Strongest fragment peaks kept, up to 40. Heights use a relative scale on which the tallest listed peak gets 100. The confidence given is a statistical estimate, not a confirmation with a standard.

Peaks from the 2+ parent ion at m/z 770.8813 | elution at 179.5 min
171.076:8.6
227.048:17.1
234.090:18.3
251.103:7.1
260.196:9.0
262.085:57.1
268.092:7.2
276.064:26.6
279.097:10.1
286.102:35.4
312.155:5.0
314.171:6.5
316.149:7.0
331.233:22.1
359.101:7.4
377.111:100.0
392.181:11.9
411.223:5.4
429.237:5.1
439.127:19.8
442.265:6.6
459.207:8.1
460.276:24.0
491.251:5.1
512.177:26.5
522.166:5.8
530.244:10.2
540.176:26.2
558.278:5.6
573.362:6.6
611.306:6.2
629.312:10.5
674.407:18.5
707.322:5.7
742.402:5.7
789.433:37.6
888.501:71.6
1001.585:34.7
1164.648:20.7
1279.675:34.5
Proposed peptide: TC[+57.0215]DYIVDTIEALK [0.99]
Elemental formula: C67H109N15O24S
Monoisotopic mass: 1539.7491 Da
Precursor error: -0.7 ppm
Explained intensity: 83%
Cleavages seen: 10 of 12
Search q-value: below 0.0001
Source protein: Probable glyceraldehyde-3-phosphate dehydrogenase (PA2323, Q9I1F5)
Protein positions: 142-154
Organism: Pseudomonas aeruginosa
Annotation: 234.090 -> a(2); 251.103 -> int. DY-CO; 260.196 -> y(2); 262.085 -> b(2); 276.064 -> int. C[+57.0215]D; 279.097 -> int. DY; 314.171 -> int. IEA; 316.149 -> int. VDT; 331.233 -> y(3); 359.101 -> b(3)-H2O; 377.111 -> b(3); 392.181 -> int. DYI; 439.127 -> int. C[+57.0215]DY; 442.265 -> y(4)-H2O; 459.207 -> int. DTIE; 460.276 -> y(4); 491.251 -> int. DYIV; 512.177 -> a(4); 522.166 -> b(4)-H2O; 540.176 -> b(4); 573.362 -> y(5); 674.407 -> y(6); 789.433 -> y(7); 888.501 -> y(8); 1001.585 -> y(9); 1164.648 -> y(10); 1279.675 -> y(11)

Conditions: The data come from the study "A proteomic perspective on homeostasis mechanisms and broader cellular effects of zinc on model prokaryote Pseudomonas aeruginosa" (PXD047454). The sample originates from Pseudomonas aeruginosa PAO1. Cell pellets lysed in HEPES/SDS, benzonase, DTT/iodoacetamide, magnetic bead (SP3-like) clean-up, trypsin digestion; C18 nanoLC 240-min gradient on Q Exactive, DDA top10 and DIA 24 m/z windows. Conditions of this sample: material: cells; medium: M9 minimal medium; time: 16 h (mid-log phase). The peptides result from digestion with trypsin. The mass spectrometer was Q Exactive.